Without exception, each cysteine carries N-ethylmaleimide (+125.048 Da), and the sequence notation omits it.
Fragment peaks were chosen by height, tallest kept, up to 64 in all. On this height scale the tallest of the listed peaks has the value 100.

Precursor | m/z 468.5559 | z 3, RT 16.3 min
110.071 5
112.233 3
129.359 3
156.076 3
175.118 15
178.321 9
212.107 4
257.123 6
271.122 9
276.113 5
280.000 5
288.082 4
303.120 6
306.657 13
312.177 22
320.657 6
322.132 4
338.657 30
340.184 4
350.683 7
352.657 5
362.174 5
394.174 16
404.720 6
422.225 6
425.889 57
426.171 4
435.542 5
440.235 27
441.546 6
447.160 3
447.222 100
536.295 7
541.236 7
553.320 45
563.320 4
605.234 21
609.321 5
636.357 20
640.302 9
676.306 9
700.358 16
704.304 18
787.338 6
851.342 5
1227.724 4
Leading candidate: GERDM[+15.9949]VM[+15.9949]LQHR
Reliability: 0.99
Modified residues: oxidation on M5 and oxidation on M7
Intensity explained: 63%
Cleavages seen: 6 of 10
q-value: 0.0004
Neutral mass: 1402.646 Da
Residues whose order the peaks leave open: G1-M5
Assignments: 447.222 [parent-CH4SO(3+)], 553.320 [y4], 440.235 [y3], 312.177 [y2], 605.234 [b5], 636.357 [y5-CH4SO], 704.304 [b6], 700.358 [y5], 175.118 [y1], 640.302 [b6-CH4SO], 676.306 [a6], 350.683 [y5(2+)], 541.236 [b5-CH4SO], 536.295 [y4-NH3], 787.338 [b7-CH4SO], 303.120 [b5(2+)], 422.225 [y3-H2O], 851.342 [b7], 352.657 [b6(2+)], 110.071 [immonium H], 212.107 [y3-NH3(2+)], 426.171 [b7(2+)]

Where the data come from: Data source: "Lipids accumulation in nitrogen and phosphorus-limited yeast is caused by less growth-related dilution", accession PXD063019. Organisms in this study: Yarrowia lipolytica and Rhodotorula toruloides. The sample: strain: IFO0880; material: cells; method: label-free data-dependent acquisition, Orbitrap Fusion Lumos. Digest: trypsin. Fragmentation was done with HCD.